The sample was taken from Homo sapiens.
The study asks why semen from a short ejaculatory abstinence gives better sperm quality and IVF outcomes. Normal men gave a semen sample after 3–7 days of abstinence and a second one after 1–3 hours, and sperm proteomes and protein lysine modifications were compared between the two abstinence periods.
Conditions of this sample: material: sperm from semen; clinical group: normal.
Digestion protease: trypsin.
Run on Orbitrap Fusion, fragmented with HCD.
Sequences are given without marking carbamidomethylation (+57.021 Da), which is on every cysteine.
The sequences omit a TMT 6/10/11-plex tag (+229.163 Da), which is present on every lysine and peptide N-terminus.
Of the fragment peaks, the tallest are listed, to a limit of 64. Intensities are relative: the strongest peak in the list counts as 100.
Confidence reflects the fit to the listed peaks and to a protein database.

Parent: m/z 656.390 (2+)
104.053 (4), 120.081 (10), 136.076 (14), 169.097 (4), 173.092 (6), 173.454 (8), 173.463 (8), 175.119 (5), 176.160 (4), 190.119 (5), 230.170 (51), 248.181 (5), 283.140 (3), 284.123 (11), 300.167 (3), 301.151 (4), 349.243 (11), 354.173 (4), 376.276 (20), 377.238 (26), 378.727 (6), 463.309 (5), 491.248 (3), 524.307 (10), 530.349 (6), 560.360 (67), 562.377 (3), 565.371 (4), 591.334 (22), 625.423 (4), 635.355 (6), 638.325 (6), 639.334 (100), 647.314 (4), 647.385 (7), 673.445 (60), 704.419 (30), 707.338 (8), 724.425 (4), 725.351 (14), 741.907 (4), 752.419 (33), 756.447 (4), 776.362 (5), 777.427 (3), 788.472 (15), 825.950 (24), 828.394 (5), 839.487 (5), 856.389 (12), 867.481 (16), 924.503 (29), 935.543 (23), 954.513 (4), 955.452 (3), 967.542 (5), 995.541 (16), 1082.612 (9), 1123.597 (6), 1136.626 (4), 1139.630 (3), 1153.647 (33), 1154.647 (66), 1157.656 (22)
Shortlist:
  FFDLPSK | 0.99
Mods: only the fixed ones
Molecular formula: C58[13C]8H100N10[15N]2O15
Theoretical neutral mass: 1310.7640 Da
Intensity explained: 48%
Cleavages seen: 6 of 6
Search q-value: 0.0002
Taxon: Homo sapiens
Observed mass: 1310.765 Da
Peak annotations: 120.081: immonium F; 230.170: whole tag; 349.243: a1; 376.276: y1; 377.238: b1; 463.309: y2; 524.307: b2; 560.360: y3; 639.334: b3; 647.385: prec-H2O^2+; 673.445: y4; 724.425: a4; 752.419: b4; 788.472: y5; 935.543: y6